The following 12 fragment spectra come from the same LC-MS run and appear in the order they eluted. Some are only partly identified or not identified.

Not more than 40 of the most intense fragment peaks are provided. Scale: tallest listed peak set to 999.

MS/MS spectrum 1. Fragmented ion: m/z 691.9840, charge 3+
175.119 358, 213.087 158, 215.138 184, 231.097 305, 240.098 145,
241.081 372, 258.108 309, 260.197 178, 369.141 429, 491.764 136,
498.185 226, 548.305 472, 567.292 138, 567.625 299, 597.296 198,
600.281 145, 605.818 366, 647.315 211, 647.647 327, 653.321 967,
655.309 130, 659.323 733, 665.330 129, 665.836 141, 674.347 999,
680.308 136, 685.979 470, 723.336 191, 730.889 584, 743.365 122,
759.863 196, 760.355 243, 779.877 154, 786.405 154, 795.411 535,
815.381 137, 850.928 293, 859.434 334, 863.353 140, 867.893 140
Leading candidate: EEQELHDIHS(ph)TRSKER
Confidence: uncertain, 45%
Alternatives: EEQELHDIHSTRS(ph)KER - uncertain, 40%; EEQELHDIHST(ph)RSKER - outside chance, 15%
The doubt is over which residue is modified.
Protein match: Neuronal membrane glycoprotein M6-a (Gpm6a, P35802)
Fragment matches, taking the likeliest candidate:
- 175.119: y1
- 597.296: y9++
- 723.336: y11++
- 779.877: y12++
- 491.764: y8-H3PO4++
- 548.305: y9-H3PO4++
- 605.818: y10-H3PO4++
- 674.347: y11-H3PO4++
- 730.889: y12-H3PO4++
- 795.411: y13-H3PO4++
- 859.434: y14-H3PO4++
- 241.081: b2-H2O
- 369.141: b3-H2O
- 498.185: b4-H2O
- 863.353: b7-H2O
- 231.097: a2
- 659.323: prec-H3PO4+++
- 685.979: prec-H2O+++
- 240.098: EQ-H2O internal
- 258.108: EQ internal

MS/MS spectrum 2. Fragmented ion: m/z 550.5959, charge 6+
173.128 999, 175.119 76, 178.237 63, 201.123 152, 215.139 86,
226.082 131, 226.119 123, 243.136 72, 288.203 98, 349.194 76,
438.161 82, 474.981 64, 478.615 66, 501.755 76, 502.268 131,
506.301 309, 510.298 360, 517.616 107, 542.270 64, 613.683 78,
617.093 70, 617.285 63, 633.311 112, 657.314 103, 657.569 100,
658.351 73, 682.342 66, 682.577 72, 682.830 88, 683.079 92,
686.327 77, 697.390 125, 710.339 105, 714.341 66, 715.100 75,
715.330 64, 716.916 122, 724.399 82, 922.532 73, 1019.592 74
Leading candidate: SLENETLNKEEDC(cam)HS(ph)PTSKPPKPDQPLK
Confidence: uncertain, 45%
Alternatives: SLENET(ph)LNKEEDC(cam)HSPTSKPPKPDQPLK - outside chance, 10%
The doubt is over which residue is modified.
Fragment matches, taking the likeliest candidate:
- 697.390: y6
- 349.194: y6++
- 922.532: y8
- 1019.592: y9
- 510.298: y9++
- 716.916: y13++
- 714.341: y18+++
- 201.123: b2
- 173.128: a2
- 215.139: TL internal
- 226.119: QP internal
- 243.136: LE internal

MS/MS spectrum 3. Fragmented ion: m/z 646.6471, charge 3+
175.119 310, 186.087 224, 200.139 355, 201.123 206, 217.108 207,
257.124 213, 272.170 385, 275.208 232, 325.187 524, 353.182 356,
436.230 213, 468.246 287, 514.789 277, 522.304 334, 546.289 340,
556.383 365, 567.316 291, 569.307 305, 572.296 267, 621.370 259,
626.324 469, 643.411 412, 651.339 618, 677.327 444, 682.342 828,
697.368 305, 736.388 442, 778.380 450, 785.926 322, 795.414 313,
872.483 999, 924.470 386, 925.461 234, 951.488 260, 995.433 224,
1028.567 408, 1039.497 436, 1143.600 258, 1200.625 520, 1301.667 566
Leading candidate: FKKS(ph)QSIDEIDVGTYK
Confidence: uncertain, 55%
Alternatives: FKKSQS(ph)IDEIDVGTYK - outside chance, 30%
The doubt is over which residue is modified.
Protein match: Leucine-rich repeat-containing protein 7 (Lrrc7, Q80TE7)
Fragment matches, taking the likeliest candidate:
- 468.246: y4
- 567.316: y5
- 682.342: y6
- 924.470: y8
- 1039.497: y9

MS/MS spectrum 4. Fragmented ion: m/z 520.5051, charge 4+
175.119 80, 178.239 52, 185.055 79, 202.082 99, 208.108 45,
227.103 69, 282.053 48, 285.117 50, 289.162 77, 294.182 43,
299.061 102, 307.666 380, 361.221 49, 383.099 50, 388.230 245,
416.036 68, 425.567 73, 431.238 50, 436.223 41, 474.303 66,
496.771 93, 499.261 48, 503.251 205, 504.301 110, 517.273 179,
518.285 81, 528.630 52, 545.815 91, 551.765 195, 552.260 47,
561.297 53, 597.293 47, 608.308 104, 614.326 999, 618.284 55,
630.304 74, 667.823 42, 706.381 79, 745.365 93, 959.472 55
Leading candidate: SNT(ph)PIKVDGKDVMPEVNR
Confidence: probable, 95%
Modified residues: phosphorylation on T3; Monoisotopic mass: 2077.9868 Da; Precursor error: +2.2 ppm; Share of listed intensity explained: 66%; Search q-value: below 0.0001
Fragment matches:
- 175.119: y1
- 289.162: y2
- 388.230: y3
- 517.273: y4
- 614.326: y5
- 307.666: y5++
- 745.365: y6
- 959.472: y8
- 630.304: y11++
- 202.082: b2
- 383.099: b3
- 618.284: b11++
- 667.823: b12++
- 499.261: y4-H2O
- 597.293: y5-NH3
- 185.055: b2-NH3
- 285.117: b3-H3PO4
- 551.765: b10-H2O++
- 552.260: b10-NH3++
- 227.103: PE internal

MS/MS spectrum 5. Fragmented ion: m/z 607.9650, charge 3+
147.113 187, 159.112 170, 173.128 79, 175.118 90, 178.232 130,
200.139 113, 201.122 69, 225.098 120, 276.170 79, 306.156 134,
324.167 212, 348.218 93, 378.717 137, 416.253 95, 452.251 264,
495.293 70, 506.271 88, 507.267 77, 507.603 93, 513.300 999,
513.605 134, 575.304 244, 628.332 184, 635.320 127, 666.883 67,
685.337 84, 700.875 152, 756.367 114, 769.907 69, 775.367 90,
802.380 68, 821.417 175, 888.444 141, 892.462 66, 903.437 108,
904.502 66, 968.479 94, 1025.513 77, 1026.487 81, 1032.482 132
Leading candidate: SVHS(ph)LISDFKDPPTAK
Confidence: uncertain, 50%
Alternatives: SVHSLIS(ph)DFKDPPTAK - uncertain, 45%
The doubt is over which residue is modified.
Protein match: Syntaxin-binding protein 1 (Stxbp1, O08599)
Fragment matches, taking the likeliest candidate:
- 147.113: y1
- 416.253: y4
- 513.300: y5
- 628.332: y6
- 378.717: y7++
- 452.251: y8++
- 324.167: b3
- 200.139: y2-H2O
- 201.122: y2-NH3
- 495.293: y5-H2O
- 700.875: y13-H3PO4++
- 306.156: b3-H2O
- 506.271: b5-H3PO4
- 821.417: b8-H3PO4
- 968.479: b9-H3PO4
- 159.112: a2
- 575.304: prec-H3PO4+++
- 276.170: FK internal
Probably mixed in: IAEFAFEYAR (2+), giving y1 175.118, y5 685.337, y6 756.367, y7 903.437, y8 1032.482

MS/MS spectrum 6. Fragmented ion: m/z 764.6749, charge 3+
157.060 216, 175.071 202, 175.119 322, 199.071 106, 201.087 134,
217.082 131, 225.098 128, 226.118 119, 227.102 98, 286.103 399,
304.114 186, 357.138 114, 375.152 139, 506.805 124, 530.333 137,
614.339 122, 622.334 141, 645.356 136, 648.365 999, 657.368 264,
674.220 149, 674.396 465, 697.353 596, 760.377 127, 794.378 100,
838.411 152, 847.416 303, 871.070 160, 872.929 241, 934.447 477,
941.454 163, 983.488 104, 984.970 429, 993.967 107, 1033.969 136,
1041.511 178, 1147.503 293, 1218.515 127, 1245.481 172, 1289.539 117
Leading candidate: RQLS(ph)FSEDSDLSSDDILER
Confidence: favoured, 70%
Alternatives: RQLSFS(ph)EDSDLSSDDILER - outside chance, 15%; RQLSFSEDS(ph)DLSSDDILER - outside chance, 5%
The doubt is over which residue is modified.
Protein match: [F-actin]-monooxygenase MICAL3 (Mical3, Q8CJ19)
Fragment matches, taking the likeliest candidate:
- 175.119: y1
- 530.333: y4
- 645.356: y5
- 760.377: y6
- 847.416: y7
- 934.447: y8
- 1245.481: b10
- 614.339: b5-H3PO4
- 1147.503: b10-H3PO4

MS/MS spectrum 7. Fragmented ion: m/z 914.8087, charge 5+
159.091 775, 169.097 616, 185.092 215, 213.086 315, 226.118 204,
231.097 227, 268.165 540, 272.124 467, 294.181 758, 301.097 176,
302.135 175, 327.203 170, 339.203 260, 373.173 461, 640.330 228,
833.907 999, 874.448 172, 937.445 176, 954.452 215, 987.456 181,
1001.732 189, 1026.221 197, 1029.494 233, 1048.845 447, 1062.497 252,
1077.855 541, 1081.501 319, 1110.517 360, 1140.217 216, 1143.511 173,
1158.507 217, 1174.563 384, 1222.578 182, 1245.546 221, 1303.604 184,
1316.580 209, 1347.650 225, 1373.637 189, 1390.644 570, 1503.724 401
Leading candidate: AAETPAVASC(cam)WS(ph)GPQVS(ph)PEHKELSHSPPRENSFESSLEFK
Confidence: outside chance, 15%
Alternatives: AAETPAVAS(ph)C(cam)WSGPQVS(ph)PEHKELSHSPPRENSFESSLEFK - outside chance, 10%; AAETPAVASC(cam)WSGPQVS(ph)PEHKELSHS(ph)PPRENSFESSLEFK - outside chance, 5%; AAETPAVASC(cam)WS(ph)GPQVSPEHKELSHS(ph)PPRENSFESSLEFK - outside chance, 5%
The doubt is over which residue is modified.
Fragment matches, taking the likeliest candidate:
- 294.181: y2
- 833.907: y14++
- 272.124: b3
- 373.173: b4
- 640.330: b7
- 937.445: y16-NH3++
- 1347.650: y23-NH3++
- 169.097: PA internal
- 185.092: SP internal
- 213.086: ET-H2O internal
- 226.118: PQ internal
- 231.097: ET internal
- 268.165: PAV internal
- 302.135: AET internal
- 339.203: PAVA internal
- 159.091: imm(W)
Probably mixed in: GVGIISEGNETVEDIAAR (2+), giving b4 327.203, y11 1174.563, y12 1303.604, y13 1390.644, y14 1503.724

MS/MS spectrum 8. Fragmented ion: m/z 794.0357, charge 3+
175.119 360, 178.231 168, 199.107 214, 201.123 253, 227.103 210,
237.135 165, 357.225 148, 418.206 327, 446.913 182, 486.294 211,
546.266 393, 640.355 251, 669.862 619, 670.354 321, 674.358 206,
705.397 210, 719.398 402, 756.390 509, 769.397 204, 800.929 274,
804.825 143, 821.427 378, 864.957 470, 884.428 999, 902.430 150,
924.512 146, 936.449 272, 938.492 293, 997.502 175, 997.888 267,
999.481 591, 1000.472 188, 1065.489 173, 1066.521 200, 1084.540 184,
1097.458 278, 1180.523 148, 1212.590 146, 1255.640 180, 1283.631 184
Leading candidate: RLSPWEDLSQAPTMDS(ph)PLEK
Confidence: probable, 95%
Modified residues: phosphorylation on S16; Monoisotopic mass: 2379.0818 Da; Precursor error: +1.5 ppm; Share of listed intensity explained: 35%; Protein match: Phospholipid phosphatase-related protein type 2 (Plppr2, Q8VCY8)
Fragment matches:
- 486.294: y4
- 1097.458: y9
- 357.225: b3
- 640.355: b5
- 769.397: b6
- 884.428: b7
- 997.502: b8
- 1084.540: b9
- 1212.590: b10
- 1283.631: b11
- 902.430: y8-H3PO4
- 999.481: y9-H3PO4
- 1066.521: b9-H2O
- 1255.640: a11

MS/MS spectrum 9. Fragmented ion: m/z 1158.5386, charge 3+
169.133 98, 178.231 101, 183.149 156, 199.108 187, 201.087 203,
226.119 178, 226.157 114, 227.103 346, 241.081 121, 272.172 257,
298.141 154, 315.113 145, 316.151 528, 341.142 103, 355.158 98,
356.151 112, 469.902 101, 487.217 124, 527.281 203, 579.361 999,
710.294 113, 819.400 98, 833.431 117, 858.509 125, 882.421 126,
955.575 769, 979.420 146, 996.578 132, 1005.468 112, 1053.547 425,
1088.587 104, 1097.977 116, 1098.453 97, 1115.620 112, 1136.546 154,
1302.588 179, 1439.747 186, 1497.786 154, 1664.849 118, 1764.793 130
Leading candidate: GPC(cam)MLC(cam)FIVHSPSGPAPAGPEEEPPLS(ph)PPLPR
Confidence: probable, 90%
Modified residues: carbamidomethylation on C3, carbamidomethylation on C6 and phosphorylation on S27; Monoisotopic mass: 3472.6019 Da; Precursor error: -2.3 ppm; Share of listed intensity explained: 54%; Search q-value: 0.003; Protein match: RIKEN cDNA B630019K06 gene (B630019K06Rik, Q7TNS5)
Fragment matches:
- 272.172: y2
- 579.361: y5
- 1053.547: y9
- 527.281: y9++
- 315.113: b3
- 979.420: b8
- 1302.588: b11
- 858.509: y8-H3PO4
- 955.575: y9-H3PO4
- 1439.747: y13-H3PO4
- 1664.849: y16-H3PO4
- 199.108: PE-CO internal
- 226.119: GPA internal
- 227.103: PE internal

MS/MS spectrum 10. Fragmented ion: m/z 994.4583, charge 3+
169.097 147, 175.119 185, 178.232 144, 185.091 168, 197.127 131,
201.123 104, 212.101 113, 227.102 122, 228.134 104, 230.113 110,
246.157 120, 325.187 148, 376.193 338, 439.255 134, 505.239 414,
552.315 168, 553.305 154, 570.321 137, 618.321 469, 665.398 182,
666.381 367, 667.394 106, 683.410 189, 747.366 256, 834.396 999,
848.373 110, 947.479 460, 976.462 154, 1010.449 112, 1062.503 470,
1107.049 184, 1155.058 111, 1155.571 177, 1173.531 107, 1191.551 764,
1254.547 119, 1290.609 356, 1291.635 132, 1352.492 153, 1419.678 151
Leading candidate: QTLINIPALNDS(ph)DSEVEDISEIESNR
Confidence: favoured, 70%
Alternatives: QTLINIPALNDSDS(ph)EVEDISEIESNR - outside chance, 25%
The doubt is over which residue is modified.
Protein match: Tight junction protein 2 (Tjp2, Q9Z0U1)
Fragment matches, taking the likeliest candidate:
- 175.119: y1
- 376.193: y3
- 505.239: y4
- 618.321: y5
- 747.366: y6
- 834.396: y7
- 947.479: y8
- 1062.503: y9
- 1191.551: y10
- 1290.609: y11
- 230.113: b2
- 570.321: b5
- 683.410: b6
- 1173.531: y10-H2O
- 1254.547: y22-H2O++
- 212.101: b2-H2O
- 325.187: b3-H2O
- 439.255: b4-NH3
- 552.315: b5-H2O
- 665.398: b6-H2O
- 666.381: b6-NH3
- 169.097: PA internal
- 201.123: IS internal
- 228.134: IN internal

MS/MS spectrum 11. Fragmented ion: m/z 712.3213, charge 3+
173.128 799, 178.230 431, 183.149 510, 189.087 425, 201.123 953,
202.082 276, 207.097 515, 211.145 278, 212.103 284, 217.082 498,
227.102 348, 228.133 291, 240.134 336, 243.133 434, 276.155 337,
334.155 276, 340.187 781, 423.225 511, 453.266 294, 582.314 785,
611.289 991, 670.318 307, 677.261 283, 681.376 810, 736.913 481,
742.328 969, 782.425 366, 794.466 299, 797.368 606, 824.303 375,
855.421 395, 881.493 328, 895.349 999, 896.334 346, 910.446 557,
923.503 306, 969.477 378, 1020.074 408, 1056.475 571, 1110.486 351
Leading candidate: VPS(ph)TETEALASNLMGMFEK
Confidence: uncertain, 50%
Alternatives: VPST(ph)ETEALASNLMGMFEK - outside chance, 30%; VPSTET(ph)EALASNLMGMFEK - outside chance, 15%
The doubt is over which residue is modified.
Protein match: Rab GDP dissociation inhibitor alpha (Gdi1, P50396)
Fragment matches, taking the likeliest candidate:
- 276.155: y2
- 423.225: y3
- 611.289: y5
- 742.328: y6
- 855.421: y7
- 1056.475: y9
- 824.303: b7
- 895.349: b8
- 1110.486: y10-NH3
- 677.261: b6-H2O
- 797.368: b8-H3PO4
- 910.446: b9-H3PO4

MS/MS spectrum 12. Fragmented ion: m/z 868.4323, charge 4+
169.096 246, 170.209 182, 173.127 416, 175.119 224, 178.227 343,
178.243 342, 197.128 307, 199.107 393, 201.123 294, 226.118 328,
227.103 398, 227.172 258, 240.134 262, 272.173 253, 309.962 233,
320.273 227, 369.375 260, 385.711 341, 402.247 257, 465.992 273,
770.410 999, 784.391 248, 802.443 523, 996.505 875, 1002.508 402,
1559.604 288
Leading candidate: SLEQLDELITDLVIDSRS(ph)PAQAPEPAAEGLGR
Confidence: outside chance, 35%
Alternatives: SLEQLDELITDLVIDS(ph)RSPAQAPEPAAEGLGR - outside chance, 15%; SLEQLDELIT(ph)DLVIDSRSPAQAPEPAAEGLGR - outside chance, 5%
The doubt is over which residue is modified.
Fragment matches, taking the likeliest candidate:
- 175.119: y1
- 402.247: y4
- 770.410: y8
- 385.711: y8++
- 996.505: y10
- 201.123: b2
- 173.127: a2
- 240.134: PAA internal

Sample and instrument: The sample was prepared from Mus musculus. Sample conditions: strain: C57; material: sensorimotor cortex homogenate; treatment: alpha-synuclein preformed fibrils; time: 3 months post-injection; extract: phosphopeptide enrichment (PolyMAC). Proteins were digested with trypsin. Setup: Orbitrap Fusion Lumos, HCD.